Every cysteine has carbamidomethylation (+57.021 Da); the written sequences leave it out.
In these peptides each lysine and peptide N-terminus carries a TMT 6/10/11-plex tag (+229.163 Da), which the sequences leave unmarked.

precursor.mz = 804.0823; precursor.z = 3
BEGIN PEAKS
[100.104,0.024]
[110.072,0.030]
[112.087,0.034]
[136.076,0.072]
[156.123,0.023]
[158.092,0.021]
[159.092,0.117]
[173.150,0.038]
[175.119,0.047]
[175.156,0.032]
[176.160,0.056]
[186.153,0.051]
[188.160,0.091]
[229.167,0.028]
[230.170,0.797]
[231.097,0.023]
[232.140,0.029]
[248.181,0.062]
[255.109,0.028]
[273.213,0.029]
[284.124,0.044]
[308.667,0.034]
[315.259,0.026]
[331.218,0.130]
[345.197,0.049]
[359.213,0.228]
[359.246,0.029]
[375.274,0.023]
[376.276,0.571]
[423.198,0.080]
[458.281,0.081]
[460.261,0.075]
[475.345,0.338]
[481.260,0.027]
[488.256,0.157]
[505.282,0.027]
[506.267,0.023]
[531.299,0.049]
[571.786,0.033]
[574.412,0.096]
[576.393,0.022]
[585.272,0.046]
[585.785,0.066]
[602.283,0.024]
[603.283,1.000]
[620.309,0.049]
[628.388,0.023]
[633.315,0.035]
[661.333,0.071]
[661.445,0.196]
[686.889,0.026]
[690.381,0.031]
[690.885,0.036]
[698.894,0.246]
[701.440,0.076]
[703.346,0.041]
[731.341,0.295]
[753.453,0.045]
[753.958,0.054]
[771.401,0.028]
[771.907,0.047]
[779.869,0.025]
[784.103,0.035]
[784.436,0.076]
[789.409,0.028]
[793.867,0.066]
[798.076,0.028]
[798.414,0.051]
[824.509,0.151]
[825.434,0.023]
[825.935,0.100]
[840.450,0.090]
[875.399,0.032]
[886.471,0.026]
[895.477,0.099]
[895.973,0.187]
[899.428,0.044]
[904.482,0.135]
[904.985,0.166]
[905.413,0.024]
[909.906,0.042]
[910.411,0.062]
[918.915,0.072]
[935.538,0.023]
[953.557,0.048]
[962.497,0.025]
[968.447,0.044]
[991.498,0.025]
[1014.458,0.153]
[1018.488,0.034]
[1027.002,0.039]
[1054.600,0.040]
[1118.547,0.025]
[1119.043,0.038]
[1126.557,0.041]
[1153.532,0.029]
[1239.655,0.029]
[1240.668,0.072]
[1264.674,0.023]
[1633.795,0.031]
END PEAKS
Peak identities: 376.276 y1 +K; 475.345 y2 +V; 574.412 y3 +V; 661.445 y4 +S; 824.509 y5 +Y; 953.557 y6 +E; 1054.600 y7 +T; 1240.668 y8 +W; 698.894 y9++ +R; 840.450 y12++ +PAD; 904.482 y13++ +Q; 359.213 b1 +E; 488.256 b2 +E; 603.283 b3 +D; 731.341 b4 +Q; 899.428 b6 +PA; 1014.458 b7 +D; 585.785 b8++ +R; 793.867 b11++ +WTE; 875.399 b12++ +Y; 918.915 b13++ +S; 968.447 b14++ +V; 359.246 y1-NH3; 935.538 y6-H2O; 690.381 y9-NH3++; 895.477 y13-H2O++; 895.973 y13-NH3++; 585.272 b3-H2O; 1153.532 b8-NH3; 909.906 b13-H2O++; 910.411 b13-NH3++; 331.218 a1; 460.261 a2; 703.346 a4; 798.076 p-H2O+++; 798.414 p-NH3+++; 231.097 internal TE; 284.124 internal PAD; 112.087 immonium R-NH3; 136.076 immonium Y; 159.092 immonium W; 230.170 tag ion; 690.885 y9-NH3++ M+1; 904.985 y13++ M+1
Peptide call: EEDQPADRWTEYSVVK
Assignment confidence: 99%
Elemental formula: C101[13C]8H166N24[15N]2O35
Precursor error: +1.4 ppm
Explained intensity: 74%
Bonds covered: 14 of 15
Order not shown by the fragments: P5-A6

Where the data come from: Sample source (organism): Mus musculus. Sample details: strain: C57BL/6 background; material: tibialis anterior muscle; health: mixed: healthy and Duchenne muscular dystrophy models; multiplexed genotypes: wild type, mdx, mdx52 (3 mice each); fraction: IEF fraction 24. Digestion of the proteins employed trypsin. Spectra were recorded on Q Exactive using HCD fragmentation.